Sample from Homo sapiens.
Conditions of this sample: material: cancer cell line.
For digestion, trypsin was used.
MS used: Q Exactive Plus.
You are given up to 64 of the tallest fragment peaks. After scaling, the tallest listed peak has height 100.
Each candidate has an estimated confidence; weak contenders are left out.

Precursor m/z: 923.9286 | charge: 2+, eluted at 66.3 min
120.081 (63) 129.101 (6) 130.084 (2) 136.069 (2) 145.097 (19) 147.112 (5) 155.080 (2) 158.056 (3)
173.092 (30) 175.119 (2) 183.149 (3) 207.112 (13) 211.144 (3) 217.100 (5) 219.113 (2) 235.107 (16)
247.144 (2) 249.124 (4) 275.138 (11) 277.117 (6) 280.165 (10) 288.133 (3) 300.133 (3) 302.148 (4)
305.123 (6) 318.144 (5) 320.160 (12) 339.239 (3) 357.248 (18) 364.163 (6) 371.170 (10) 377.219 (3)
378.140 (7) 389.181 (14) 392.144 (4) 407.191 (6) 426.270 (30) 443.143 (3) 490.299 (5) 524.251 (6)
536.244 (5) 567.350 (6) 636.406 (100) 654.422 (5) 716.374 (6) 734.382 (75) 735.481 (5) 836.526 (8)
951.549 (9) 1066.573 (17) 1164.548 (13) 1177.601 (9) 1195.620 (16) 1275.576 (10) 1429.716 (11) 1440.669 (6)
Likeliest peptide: TAFSFEDDTVPLS(+79.97)PLK (confident)
Modified residues: phosphorylation on S13 | Calculated monoisotopic mass: 1845.8438 Da | Precursor error: -0.6 ppm | Bonds covered: 8 of 15 | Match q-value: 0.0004 | Protein: Gamma-adducin (ADD3, Q9UEY8) | Species: Homo sapiens | Precursor neutral mass: 1845.843 Da | Residues whose order the peaks leave open: T1-A2, F5-E6, D7-V10, P11-L12, P14-L15
Fragment annotation: 120.08 (imm. F); 129.10 (y1-H2O); 130.08 (y1-NH3); 145.10 (a2); 147.11 (y1); 155.08 (b2-H2O); 173.09 (b2); 183.15 (PL-CO internal); 207.11 (FS-CO internal); 211.14 (PL internal); 219.11 (AF internal); 235.11 (FS internal); 249.12 (FE-CO internal); 277.12 (FE internal); 302.15 (b3-H2O); 320.16 (b3); 339.24 (y3-H2O); 357.25 (y3); 378.14 (PLS(+79.97) internal); 389.18 (b4-H2O); 392.14 (FED internal); 407.19 (b4); 426.27 (y4-H3PO4); 524.25 (y4); 536.24 (b5-H2O); 636.41 (y6-H3PO4); 716.37 (y6-H2O); 734.38 (y6); 735.48 (y7-H3PO4); 836.53 (y8-H3PO4); 951.55 (y9-H3PO4); 1066.57 (y10-H3PO4); 1164.55 (y10); 1195.62 (y11-H3PO4); 1275.58 (y11-H2O); 1429.72 (y13-H3PO4); 1440.67 (y12)